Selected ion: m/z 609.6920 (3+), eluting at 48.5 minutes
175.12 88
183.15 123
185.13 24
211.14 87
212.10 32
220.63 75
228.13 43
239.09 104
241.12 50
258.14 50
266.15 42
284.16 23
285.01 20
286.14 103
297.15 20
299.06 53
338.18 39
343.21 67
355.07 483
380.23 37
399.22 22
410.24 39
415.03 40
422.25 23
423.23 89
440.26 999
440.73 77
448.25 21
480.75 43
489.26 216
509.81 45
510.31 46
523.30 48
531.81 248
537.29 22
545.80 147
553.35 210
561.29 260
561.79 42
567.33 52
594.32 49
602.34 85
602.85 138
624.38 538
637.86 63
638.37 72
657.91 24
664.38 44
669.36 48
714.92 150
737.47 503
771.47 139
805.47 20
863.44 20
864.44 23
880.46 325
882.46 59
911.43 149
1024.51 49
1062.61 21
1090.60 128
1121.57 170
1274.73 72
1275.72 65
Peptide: N(deam)GLLNRPNPLLALPPAR
Probability correct: 0.99
Other candidates: none
Theoretical neutral mass: 1826.0527 Da | Share of listed intensity explained: 65% | Bonds covered: 12 of 16 | Protein's organism: Homo sapiens | Observed mass: 1826.054 Da | Stretches of unproven order: N1-L3, P7-N8, P15-A16
Marked peaks:
mz,ion
440.26,y_4
624.38,y_6
737.47,y_7
880.46,b_8
489.26,b_9^2
553.35,y_5
714.92,y_13^2
545.80,b_10^2
771.47,y_14^2
1090.60,b_10
183.15,int PL-28
286.14,b_3
423.23,y_4-17
175.12,y_1
211.14,int PL
602.34,b_11^2
440.73,b_8^2
220.63,y_4^2
638.37,b_12^2 M+1
343.21,y_3
637.86,b_12^2
258.14,a_3
669.36,b_6
480.75,b_9-17^2
228.13,int LN
266.15,int PPA
212.10,int PN
185.13,int LA
657.91,y_12^2
422.25,y_4-18
537.29,b_10-17^2
399.22,b_4
1062.61,a_10
863.44,b_8-17

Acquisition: The origin of the sample is Homo sapiens. Digestion: trypsin. Fragmentation = HCD.